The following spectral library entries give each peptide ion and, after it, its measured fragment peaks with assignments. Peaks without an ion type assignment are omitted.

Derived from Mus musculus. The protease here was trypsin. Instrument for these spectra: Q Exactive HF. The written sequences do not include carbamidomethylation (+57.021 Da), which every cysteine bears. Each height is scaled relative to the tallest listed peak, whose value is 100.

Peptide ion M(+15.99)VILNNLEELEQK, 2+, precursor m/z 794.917
147.113 11 y1
219.116 100 a2
247.111 68 b2
332.199 11 a3
360.195 76 b3
517.299 15 y4
1002.508 18 y8
1116.549 49 y9
1229.636 49 y10
1342.720 42 y11
ID confidence: 99%

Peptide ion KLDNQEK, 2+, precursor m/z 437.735
129.102 100 y1-18
130.086 12 y1-17
147.112 13 y1
429.222 45 p-17^2
518.259 11 y4
633.283 51 y5
746.369 70 y6
ID confidence: 99%